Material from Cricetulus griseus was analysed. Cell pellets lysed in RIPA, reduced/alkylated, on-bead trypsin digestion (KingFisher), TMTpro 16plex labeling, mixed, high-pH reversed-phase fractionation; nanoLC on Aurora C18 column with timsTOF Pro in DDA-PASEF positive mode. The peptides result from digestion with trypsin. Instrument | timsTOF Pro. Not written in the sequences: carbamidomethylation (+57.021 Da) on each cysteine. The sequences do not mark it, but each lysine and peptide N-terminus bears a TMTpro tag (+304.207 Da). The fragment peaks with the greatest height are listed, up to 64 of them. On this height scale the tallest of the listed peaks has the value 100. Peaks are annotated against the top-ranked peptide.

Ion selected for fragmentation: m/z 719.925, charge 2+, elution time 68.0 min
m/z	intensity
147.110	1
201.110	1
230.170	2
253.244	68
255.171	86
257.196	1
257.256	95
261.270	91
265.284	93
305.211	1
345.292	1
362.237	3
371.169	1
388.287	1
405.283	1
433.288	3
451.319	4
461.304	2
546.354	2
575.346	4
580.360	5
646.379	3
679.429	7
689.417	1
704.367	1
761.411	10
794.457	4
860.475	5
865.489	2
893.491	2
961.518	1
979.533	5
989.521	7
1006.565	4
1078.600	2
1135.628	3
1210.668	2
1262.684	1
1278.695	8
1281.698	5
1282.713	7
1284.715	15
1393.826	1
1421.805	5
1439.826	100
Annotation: y1 (451.319) | y5 (893.491) | y6 (1006.565) | b2 (546.354) | a1 (405.283)
Best hit: QIPEESK (high)
Mods: only the fixed ones; Calculated mass: 1437.8324 Da; Share of listed intensity explained: 2%; Backbone bonds with an ion: 3 of 6; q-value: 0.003; Measured neutral mass: 1437.835 Da; Order not fixed by the main ion series: P3-S6